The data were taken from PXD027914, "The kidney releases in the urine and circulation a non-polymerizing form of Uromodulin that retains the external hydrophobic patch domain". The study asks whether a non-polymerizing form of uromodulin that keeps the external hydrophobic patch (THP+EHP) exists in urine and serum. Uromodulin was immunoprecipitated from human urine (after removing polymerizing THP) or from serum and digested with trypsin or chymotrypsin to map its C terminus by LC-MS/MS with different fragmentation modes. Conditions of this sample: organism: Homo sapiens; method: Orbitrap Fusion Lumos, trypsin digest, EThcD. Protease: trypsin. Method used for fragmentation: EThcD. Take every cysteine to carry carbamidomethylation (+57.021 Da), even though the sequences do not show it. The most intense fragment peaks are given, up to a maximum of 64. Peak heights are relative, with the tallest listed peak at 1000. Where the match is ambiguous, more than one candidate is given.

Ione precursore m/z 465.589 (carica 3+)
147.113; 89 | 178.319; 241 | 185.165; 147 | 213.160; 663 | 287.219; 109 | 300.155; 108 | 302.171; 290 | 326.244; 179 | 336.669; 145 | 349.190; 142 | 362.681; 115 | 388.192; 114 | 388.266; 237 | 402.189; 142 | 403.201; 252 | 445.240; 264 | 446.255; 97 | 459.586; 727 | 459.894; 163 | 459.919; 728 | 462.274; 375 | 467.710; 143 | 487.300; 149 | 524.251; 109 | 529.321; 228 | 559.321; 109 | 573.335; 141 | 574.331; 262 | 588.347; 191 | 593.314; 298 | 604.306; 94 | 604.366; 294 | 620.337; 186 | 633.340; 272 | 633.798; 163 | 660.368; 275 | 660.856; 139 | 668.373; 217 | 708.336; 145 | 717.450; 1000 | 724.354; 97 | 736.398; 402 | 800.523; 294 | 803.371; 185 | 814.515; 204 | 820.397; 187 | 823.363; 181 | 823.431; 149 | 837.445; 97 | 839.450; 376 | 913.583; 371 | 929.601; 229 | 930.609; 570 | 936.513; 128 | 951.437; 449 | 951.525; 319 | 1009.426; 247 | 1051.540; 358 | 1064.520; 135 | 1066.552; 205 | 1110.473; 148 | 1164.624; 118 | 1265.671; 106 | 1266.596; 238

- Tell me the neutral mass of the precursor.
  It is 1393.745 Da, since (m/z − 1.00728) × 3 gives that value.

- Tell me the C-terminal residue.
  Lysine (K).

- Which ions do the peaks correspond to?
  y1 = 147.113; y7 = 839.450; z5 = 559.321; z6 = 660.368; z7 = 823.431; z8 = 951.525; z9 = 1066.552; c4 = 445.240; c5 = 573.335; c6 = 736.398; c7 = 837.445; c8 = 936.513; c9 = 1051.540; c10 = 1164.624; c11 = 1265.671; c11^2+ = 633.340; prec-18^3+ = 459.586; int(ALD) = 300.155; prec-18^3+ iso1 = 459.919

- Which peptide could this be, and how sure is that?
  QALDKYTVDLTK (confidence 99%)
Probable co-eluting peptide: LRTEGDMMLAMK/3 at m/z 465.90, with y3 = 349.190; y4 = 462.274; y5 = 593.314; y6 = 724.354; b7 = 803.371